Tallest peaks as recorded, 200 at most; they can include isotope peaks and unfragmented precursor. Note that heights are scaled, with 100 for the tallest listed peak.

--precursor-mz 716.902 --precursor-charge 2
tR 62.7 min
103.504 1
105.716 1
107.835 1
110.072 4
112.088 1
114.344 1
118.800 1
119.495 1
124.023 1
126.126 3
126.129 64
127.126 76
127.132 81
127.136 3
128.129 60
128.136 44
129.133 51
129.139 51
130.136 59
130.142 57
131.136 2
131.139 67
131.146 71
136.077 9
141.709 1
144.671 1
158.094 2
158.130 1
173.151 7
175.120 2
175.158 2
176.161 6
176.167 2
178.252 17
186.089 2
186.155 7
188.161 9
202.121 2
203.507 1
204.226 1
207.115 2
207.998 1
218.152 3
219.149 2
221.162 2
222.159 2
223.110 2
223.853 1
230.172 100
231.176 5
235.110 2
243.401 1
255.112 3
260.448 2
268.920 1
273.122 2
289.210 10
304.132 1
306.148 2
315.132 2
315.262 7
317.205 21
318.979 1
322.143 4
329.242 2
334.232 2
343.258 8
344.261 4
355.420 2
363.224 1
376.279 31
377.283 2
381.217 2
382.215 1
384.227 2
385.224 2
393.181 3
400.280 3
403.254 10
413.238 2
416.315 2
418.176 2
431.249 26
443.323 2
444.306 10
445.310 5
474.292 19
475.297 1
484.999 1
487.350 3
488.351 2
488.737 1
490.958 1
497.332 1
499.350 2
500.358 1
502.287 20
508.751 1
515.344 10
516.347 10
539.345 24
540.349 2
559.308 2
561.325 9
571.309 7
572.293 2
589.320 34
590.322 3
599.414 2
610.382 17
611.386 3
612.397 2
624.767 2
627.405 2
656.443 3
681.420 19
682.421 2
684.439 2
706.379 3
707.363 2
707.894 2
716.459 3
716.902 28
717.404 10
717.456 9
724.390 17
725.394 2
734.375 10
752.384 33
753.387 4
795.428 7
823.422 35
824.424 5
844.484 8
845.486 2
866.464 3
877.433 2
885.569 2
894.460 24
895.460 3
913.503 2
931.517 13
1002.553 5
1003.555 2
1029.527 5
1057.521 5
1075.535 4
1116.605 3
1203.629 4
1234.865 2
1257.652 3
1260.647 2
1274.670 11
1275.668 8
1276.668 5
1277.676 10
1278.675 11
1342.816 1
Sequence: [TMT6plex]-SNASYAAYK[TMT6plex] (0.99)
Modified residues: a TMT 6/10/11-plex tag on the N-terminus and a TMT 6/10/11-plex tag on K9 | Elemental formula: C59[13C]8H103N13[15N]2O19 | Theoretical neutral mass: 1431.7764 Da | Cleavages seen: 8 of 8 | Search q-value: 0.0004 | Taxon: Desulfitobacterium hafniense | Cleavage: one end was not made by the enzyme
Fragment assignments: {"126.13": "reporter ion", "126.13": "reporter ion", "127.13": "reporter ion", "127.13": "reporter ion", "127.14": "reporter ion", "128.13": "reporter ion", "128.14": "reporter ion", "129.13": "reporter ion", "129.14": "reporter ion", "130.14": "reporter ion", "130.14": "reporter ion", "131.14": "reporter ion", "131.14": "reporter ion", "131.15": "reporter ion", "136.08": "immonium Y", "158.09": "int NA-CO", "186.09": "int NA", "207.12": "int YA-CO", "230.17": "whole tag", "231.18": "whole tag M+1", "235.11": "int YA", "255.11": "int NAS-H2O", "273.12": "int NAS", "289.21": "a1", "304.13": "int ASY-H2O", "306.15": "int YAA", "317.21": "b1", "322.14": "int ASY", "376.28": "y1", "377.28": "y1 M+1", "393.18": "int ASYA", "403.25": "a2", "413.24": "b2-H2O", "431.25": "b2", "474.29": "a3", "475.30": "a3 M+1", "502.29": "b3", "539.35": "y2", "540.35": "y2 M+1", "561.33": "a4", "571.31": "b4-H2O", "572.29": "b4-NH3", "589.32": "b4", "590.32": "b4 M+1", "610.38": "y3", "611.39": "y3 M+1", "681.42": "y4", "682.42": "y4 M+1", "707.89": "precursor-H2O++", "716.90": "precursor++", "717.40": "precursor++ M+1", "724.39": "a5", "725.39": "a5 M+1", "734.38": "b5-H2O", "752.38": "b5", "753.39": "b5 M+1", "795.43": "a6", "823.42": "b6", "824.42": "b6 M+1", "844.48": "y5", "845.49": "y5 M+1", "866.46": "a7", "877.43": "b7-NH3", "894.46": "b7", "895.46": "b7 M+1", "913.50": "y6-H2O", "931.52": "y6", "1002.55": "y7", "1003.56": "y7 M+1", "1029.53": "a8", "1057.52": "b8", "1116.61": "y8"}

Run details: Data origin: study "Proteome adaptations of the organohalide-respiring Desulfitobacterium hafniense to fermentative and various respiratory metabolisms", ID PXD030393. The sample derives from Desulfitobacterium hafniense DCB-2. The sample: strain: DCB-2; material: cells; extract: OFF-Gel peptide fraction; fraction: 12. Digested with trypsin. Setup: Orbitrap Fusion Lumos, HCD.